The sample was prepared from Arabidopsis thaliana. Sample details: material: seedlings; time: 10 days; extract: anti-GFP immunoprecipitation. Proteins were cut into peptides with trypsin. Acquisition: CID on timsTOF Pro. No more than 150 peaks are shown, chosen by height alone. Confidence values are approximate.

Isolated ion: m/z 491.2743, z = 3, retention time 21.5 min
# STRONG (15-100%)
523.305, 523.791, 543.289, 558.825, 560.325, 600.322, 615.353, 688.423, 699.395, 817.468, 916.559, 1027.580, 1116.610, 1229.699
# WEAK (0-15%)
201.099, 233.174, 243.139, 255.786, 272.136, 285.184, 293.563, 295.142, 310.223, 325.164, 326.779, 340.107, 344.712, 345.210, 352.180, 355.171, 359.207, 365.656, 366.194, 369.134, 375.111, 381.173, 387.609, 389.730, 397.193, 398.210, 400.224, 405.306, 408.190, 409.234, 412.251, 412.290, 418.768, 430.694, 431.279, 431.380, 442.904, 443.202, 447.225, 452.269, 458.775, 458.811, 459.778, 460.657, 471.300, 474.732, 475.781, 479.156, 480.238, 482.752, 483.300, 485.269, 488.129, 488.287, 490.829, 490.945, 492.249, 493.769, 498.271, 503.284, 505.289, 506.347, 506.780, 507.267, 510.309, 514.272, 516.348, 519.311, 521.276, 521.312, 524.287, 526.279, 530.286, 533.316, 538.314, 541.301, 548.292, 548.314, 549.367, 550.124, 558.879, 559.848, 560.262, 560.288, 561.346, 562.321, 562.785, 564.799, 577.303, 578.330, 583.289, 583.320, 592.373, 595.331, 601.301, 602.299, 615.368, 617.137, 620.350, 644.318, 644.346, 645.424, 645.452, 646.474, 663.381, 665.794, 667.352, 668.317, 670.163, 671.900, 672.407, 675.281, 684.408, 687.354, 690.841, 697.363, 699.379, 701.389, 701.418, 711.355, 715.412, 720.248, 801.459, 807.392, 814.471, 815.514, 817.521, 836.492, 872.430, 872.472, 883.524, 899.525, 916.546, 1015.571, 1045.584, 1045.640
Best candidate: ELIAEVEKEKQR [0.99]
Theoretical neutral mass: 1470.8042 Da
Explained intensity: 36%
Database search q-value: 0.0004
Neutral mass: 1470.801 Da
Peak assignments: b2 = 243.139, y5^2 = 344.712, y5^2 iso1 = 345.210, y6-H2O^2 = 400.224, y6^2 = 409.234, y3 = 431.279, y7^2 = 458.775, prec-H2O^3 = 485.269, b9^2 = 521.276, y4-NH3 = 543.289, y4 = 560.325, y10^2 = 615.353, y11-NH3^2 = 663.381, y11^2 = 671.900, y11^2 iso1 = 672.407, y5 = 688.423, y6 = 817.468, y7-NH3 = 899.525, y7 = 916.546, y8-H2O = 1027.580, y8 = 1045.584, y9 = 1116.610, y10 = 1229.699